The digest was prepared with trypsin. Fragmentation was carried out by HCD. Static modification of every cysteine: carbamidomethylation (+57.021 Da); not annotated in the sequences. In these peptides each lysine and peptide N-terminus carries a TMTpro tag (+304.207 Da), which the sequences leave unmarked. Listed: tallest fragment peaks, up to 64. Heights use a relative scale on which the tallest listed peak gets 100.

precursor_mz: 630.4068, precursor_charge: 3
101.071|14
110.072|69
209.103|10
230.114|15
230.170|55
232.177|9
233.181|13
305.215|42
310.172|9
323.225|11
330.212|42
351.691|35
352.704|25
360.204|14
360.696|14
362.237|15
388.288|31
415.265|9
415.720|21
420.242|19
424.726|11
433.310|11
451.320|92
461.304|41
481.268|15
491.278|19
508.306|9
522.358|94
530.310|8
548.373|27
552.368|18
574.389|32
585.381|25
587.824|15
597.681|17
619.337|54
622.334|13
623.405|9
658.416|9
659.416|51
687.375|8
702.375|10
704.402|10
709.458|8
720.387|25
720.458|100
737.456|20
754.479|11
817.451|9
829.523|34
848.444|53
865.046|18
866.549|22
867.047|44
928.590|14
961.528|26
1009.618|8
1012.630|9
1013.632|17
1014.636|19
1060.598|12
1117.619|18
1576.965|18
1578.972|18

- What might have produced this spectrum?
  1) GVIYKPATK (confidence 99%)

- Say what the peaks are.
  305.22 [cleaved tag], 362.24 [b1], 433.31 [a2], 451.32 [y1], 461.30 [b2], 552.37 [y2], 574.39 [b3], 585.38 [b5^2], 623.41 [y3], 658.42 [y6^2], 709.46 [a4], 720.46 [y4], 737.46 [b4]